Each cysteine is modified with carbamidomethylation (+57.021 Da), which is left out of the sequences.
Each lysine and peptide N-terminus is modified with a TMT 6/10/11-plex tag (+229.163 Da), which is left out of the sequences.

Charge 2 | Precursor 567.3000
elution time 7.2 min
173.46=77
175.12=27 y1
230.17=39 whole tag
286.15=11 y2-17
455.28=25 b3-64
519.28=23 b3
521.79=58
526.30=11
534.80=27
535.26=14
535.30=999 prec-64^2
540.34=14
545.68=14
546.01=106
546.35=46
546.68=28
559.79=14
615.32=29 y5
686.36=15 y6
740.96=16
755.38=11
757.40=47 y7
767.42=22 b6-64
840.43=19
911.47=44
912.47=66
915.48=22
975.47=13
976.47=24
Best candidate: M(+15.99)AAPSQQR
Match probability: 90%
PTMs: oxidation on M1
Theoretical neutral mass: 1132.5862 Da
Precursor mass error: -0.6 ppm
Share of listed intensity explained: 66%
Bonds covered: 4 of 7
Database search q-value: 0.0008
From protein: Cytosolic iron-sulfur assembly component 3 (CIAO3, Q9H6Q4)
Organism: Homo sapiens
Precursor neutral mass: 1132.585 Da
Order not shown by the fragments: P4-Q7

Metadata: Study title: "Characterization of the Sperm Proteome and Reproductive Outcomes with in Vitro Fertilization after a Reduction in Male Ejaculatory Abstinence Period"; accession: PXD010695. Origin (species): Homo sapiens. Recorded for this sample: material: sperm from semen; clinical group: normal. Cleavage enzyme: trypsin. The instrument in this experiment was Orbitrap Fusion; ions were fragmented by HCD.